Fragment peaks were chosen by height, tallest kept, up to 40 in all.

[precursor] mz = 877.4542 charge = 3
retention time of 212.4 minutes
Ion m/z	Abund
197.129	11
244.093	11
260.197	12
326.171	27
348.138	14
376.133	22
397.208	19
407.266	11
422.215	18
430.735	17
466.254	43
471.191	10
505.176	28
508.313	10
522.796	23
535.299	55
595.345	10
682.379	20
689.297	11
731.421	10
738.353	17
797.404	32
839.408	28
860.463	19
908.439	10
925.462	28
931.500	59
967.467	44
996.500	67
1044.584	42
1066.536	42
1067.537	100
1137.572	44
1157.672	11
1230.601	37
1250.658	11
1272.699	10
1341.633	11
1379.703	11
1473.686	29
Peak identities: 197.13 int(PV) | 244.09 int(DQ) | 260.20 y2 | 326.17 int(PVE) | 397.21 int(PVEA) | 407.27 y3 | 422.22 b4 | 430.74 b8++ | 466.25 b9++ | 508.31 y4 | 522.80 b10++ | 535.30 b5 | 595.35 y5 | 682.38 y6 | 731.42 b7 | 797.40 y7 | 860.46 b8 | 908.44 y8-NH3 | 925.46 y8 | 931.50 b9 | 996.50 y9 | 1044.58 b10 | 1067.54 y10 | 1157.67 b11 | 1230.60 y11 | 1272.70 b12 | 1341.63 y12-NH3 | 1473.69 y13
Peptide: GHVQIPVEALLDQYAAQDSSTFLK [99%]
Modified residues: none
Formula: C118H184N30O38
Calculated mass: 2629.3388 Da
Precursor mass error: +0.8 ppm
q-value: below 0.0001
Protein match: Proteasome-associated protein ECM29 homolog (CG8858, Q9V677)
Observed mass: 2629.341 Da
Stretches of unproven order: G1-Q4, P6-V7, L23-K24

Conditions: The sample was obtained from Drosophila melanogaster. Sample details: strain: S2R+; material: cells; genotype: control knockdown (lacZ dsRNA). Protein cleavage by trypsin. The mass spectrometer used was Q Exactive Plus, with HCD as the fragmentation method.